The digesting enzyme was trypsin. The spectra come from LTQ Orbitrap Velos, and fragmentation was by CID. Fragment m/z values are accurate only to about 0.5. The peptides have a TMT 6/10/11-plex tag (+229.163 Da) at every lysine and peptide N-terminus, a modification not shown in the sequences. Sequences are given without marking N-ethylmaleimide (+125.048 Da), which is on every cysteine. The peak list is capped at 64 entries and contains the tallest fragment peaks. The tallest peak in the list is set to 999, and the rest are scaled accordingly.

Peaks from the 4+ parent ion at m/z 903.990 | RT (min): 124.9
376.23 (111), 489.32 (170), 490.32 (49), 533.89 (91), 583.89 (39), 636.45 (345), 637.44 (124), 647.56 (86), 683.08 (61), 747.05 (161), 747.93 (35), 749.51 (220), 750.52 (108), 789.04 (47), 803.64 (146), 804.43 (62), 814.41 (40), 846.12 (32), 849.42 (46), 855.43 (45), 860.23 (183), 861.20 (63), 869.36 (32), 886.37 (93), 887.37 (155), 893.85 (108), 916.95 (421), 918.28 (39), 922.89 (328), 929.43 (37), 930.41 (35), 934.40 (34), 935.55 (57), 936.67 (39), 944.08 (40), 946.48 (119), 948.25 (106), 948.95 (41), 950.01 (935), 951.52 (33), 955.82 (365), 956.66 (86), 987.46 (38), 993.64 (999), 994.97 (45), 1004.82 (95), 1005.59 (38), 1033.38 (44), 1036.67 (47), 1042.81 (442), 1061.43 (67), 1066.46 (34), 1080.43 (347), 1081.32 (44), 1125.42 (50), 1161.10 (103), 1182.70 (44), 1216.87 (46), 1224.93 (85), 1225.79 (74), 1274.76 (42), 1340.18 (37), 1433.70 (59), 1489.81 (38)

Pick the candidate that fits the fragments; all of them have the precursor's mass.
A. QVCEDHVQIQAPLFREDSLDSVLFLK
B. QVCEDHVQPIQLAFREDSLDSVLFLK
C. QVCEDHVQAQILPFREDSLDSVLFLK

The answer is C. Matches among the b and y ions: 25 for A, 22 for B and 28 for C.

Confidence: very high, 99%
Peak assignments: 993.64 (b23(3+)), 955.82 (b22(3+)), 636.45 (y3), 922.89 (b21(3+)), 749.51 (y4), 860.23 (b12(2+)), 489.32 (y2), 747.05 (b10(2+)), 803.64 (b11(2+)), 637.44 (y3 isotope), 376.23 (y1), 750.52 (y4 isotope), 893.85 (b20(3+)), 948.25 (y14(2+)), 1161.10 (y18(2+)), 1004.82 (y15(2+)), 533.89 (b6(2+)), 647.56 (b8(2+)), 1224.93 (y19(2+)), 1061.43 (y16(2+)), 935.55 (y6), 1125.42 (y17(2+)), 490.32 (y2 isotope), 814.41 (b4), 936.67 (y6 isotope), 929.43 (b5), 1066.46 (b6)